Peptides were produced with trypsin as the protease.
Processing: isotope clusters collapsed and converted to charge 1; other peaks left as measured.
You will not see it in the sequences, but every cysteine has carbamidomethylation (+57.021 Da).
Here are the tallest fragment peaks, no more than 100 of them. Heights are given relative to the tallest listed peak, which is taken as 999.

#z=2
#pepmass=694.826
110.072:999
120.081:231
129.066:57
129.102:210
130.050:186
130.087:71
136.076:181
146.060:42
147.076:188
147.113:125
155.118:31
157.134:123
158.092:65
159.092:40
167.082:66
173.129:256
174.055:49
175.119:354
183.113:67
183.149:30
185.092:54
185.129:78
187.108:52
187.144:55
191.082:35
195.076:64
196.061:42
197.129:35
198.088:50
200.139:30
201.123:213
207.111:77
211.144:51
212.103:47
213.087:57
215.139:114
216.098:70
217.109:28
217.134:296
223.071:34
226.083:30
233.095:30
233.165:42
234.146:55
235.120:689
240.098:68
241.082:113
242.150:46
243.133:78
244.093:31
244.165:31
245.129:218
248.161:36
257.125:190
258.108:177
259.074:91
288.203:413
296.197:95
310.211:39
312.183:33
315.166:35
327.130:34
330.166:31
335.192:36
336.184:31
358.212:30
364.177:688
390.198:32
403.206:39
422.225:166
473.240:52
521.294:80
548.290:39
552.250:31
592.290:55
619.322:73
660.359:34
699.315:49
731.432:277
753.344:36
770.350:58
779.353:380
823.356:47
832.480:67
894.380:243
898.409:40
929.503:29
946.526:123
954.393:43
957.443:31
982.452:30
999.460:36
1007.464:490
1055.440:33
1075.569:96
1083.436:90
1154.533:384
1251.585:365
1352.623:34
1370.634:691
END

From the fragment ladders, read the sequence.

Precursor m/z = 694.826, charge = 2+, neutral mass = 1387.637 Da.

y series, reading in from the C-terminus, initial value water plus a proton (19.018):
y1 175.119: +156.101 = R
y2 288.203: +113.084 = L/I
y4 548.290: +260.087 = tentatively E + M, order unknown
y5 619.322: +71.032 = A
y6 779.353: +160.031 = C(+57.02)
y7 894.380: +115.027 = D
y8 1007.464: +113.084 = L/I
y9 1154.533: +147.069 = F
y10 1251.585: +97.052 = P
Remaining mass between the last y ion and MH+: 137.06 = H

That gives HPFLDCA[gap 260.087]LR; these steps do not settle the rest. Leu and Ile weigh the same, so both are written L.

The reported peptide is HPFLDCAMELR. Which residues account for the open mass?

260.087: ME, 260.083 by calculation
Peptide mass: 1387.638 Da (calculated).

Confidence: 99%
Fragment assignments:
  175.12 y1
  288.20 y2
  548.29 y4
  619.32 y5
  779.35 y6
  894.38 y7
  1007.46 y8
  1154.53 y9
  1251.59 y10
  235.12 b2
  158.09 y1-NH3
  217.11 b2-H2O
  364.18 b3-H2O
  592.29 b5-H2O
  823.36 b7-H2O
  954.39 b8-H2O
  1083.44 b9-H2O
  215.14 int EL-CO
  217.13 int PF-CO
  243.13 int EL
  245.13 int PF
  358.21 int PFL
  473.24 int PFLD
  110.07 immonium H
  120.08 immonium F